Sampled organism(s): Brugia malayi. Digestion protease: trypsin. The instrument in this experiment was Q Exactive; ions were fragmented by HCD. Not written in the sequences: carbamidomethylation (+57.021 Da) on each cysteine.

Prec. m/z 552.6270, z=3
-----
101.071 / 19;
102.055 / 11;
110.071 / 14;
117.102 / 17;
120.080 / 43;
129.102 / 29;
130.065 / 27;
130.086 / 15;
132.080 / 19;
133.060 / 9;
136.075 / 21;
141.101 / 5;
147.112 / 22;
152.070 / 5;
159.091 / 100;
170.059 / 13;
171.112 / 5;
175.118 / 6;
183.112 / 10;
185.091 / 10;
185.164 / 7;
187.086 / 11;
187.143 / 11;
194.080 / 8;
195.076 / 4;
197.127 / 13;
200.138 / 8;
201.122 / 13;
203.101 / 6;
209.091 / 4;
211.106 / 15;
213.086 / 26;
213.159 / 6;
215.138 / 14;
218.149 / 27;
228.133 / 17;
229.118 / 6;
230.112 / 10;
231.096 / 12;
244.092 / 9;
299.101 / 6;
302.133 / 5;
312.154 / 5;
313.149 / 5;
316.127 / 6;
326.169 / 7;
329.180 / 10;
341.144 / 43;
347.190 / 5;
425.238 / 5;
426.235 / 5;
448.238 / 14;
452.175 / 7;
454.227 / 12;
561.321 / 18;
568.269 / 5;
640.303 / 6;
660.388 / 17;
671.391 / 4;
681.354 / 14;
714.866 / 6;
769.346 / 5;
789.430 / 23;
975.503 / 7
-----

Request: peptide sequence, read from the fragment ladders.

The precursor is at m/z 552.6270, its charge is 3+, and its neutral mass is 1654.859 Da.

y-ion ladder, read starting at the C-terminus, from H2O plus a proton (19.018):
y1 147.112: +128.094 = K
y2 218.149: +71.037 = A
y3 347.190: +129.041 = E
y4 448.238: +101.048 = T
y5 561.321: +113.083 = L/I
y6 660.388: +99.067 = V
y7 789.430: +129.042 = E
y8 975.503: +186.073 = W
Subtract the last y ion from the whole peptide (MH+): 680.36 = a gap, left open

b series, read from the N-terminus, beginning at a proton (1.007):
b2 228.133: +227.126 = perhaps A + R, or L/I + N, or Q + V (order unknown)
b ion 568.269: +340.136 = a gap, left open
b ion 681.354: +113.085 = L/I

That gives (227.126 Da)(340.136 Da)LWEVLTEAK; these steps do not settle the rest. Leu and Ile weigh the same, so both are written L.

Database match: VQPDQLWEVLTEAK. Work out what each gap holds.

Gap 227.126 -> VQ (227.127)
Gap 340.136 -> PDQ (340.138)
Its calculated mass is 1654.857 Da, and the precursor gives 1654.859.

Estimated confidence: 99%
Annotation:
147.112  y1+
218.149  y2+
347.190  y3+
448.238  y4+
561.321  y5+
660.388  y6+
789.430  y7+
975.503  y8+
714.866  y12++
228.133  b2+
568.269  b5+
681.354  b6+
129.102  y1-H2O+
130.086  y1-NH3+
201.122  y2-NH3+
329.180  y3-H2O+
211.106  b2-NH3+
200.138  a2+
302.133  internal-TEA
341.144  internal-QPD
454.227  internal-PDQL
640.303  internal-PDQLW
769.346  internal-PDQLWE
101.071  Imm-Q
102.055  Imm-E
159.091  Imm-W